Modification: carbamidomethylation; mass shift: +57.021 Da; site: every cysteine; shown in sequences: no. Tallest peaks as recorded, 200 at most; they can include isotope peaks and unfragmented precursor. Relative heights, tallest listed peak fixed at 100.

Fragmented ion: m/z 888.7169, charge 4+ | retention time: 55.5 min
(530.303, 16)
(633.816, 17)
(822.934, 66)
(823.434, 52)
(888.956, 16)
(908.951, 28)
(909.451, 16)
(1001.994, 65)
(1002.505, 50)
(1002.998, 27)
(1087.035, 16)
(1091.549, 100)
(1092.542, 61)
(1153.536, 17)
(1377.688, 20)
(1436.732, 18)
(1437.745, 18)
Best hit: AVGLAFQHVDDLLGIWGDPAVTGKPVYSDLQNR
Match probability: 90%
PTMs: none | Formula: C161H247N43O48 | Theoretical neutral mass: 3550.8209 Da | Share of listed intensity explained: 85% | Taxon: Amycolatopsis mediterranei | Order taken from the database: A1-D11, G17-D18, P19-V21, T22-K24, P25-D29, L30-R33
Assigned peaks: y4 at 530.30 | y9 at 1091.55 | y12 at 1377.69 | y15(2+) at 822.93 | y17(2+) at 908.95 | y18(2+) at 1001.99 | y20(2+) at 1087.04 | b11 at 1153.54 | b12(2+) at 633.82 | b14 at 1436.73 | y15(2+) iso1 at 823.43 | y17(2+) iso1 at 909.45 | y9 iso1 at 1092.54 | b14 iso1 at 1437.75

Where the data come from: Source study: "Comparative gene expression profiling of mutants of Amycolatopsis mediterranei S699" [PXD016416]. organism=Amycolatopsis mediterranei S699. Sample details: material: cells. Protein digestion was performed with trypsin. The instrument in this experiment was Q Exactive.